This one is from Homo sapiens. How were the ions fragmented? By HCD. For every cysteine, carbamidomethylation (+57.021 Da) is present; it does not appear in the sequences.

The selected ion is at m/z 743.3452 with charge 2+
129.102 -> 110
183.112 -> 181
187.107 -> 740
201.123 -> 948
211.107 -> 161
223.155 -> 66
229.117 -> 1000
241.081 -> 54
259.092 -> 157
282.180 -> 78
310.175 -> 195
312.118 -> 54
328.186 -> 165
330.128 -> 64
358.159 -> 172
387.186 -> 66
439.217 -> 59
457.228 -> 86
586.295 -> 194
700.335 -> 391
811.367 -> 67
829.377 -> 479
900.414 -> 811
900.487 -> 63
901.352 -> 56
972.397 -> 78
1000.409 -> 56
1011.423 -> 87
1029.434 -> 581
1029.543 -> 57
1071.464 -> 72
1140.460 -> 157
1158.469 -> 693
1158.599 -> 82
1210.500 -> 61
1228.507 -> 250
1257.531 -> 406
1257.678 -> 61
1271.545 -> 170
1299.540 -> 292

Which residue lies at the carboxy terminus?
Alanine [A].

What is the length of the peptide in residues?
Residue count: 14.

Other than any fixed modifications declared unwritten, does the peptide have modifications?
None to report.

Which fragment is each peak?
187.107 y2
201.123 a2
211.107 b2-H2O
229.117 b2
241.081 int EE-H2O
259.092 int EE
310.175 b3-H2O
312.118 int EEA-H2O
328.186 b3
330.128 int EEA
358.159 int VEE
439.217 b4-H2O
457.228 b4
586.295 y6
700.335 y7
811.367 y8-H2O
829.377 y8
900.414 y9

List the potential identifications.
EVVEEAENGRDAPA
Certainty: 0.99

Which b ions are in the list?
b2, b3 and b4.

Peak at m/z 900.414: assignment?
The ion observed at m/z 900.414 is y9. It represents the last 9 residues (AENGRDAPA), charge 1+.

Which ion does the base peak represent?
The ion b2 gives the peak at m/z 229.117; it corresponds to the first 2 residues (EV), charge 1+.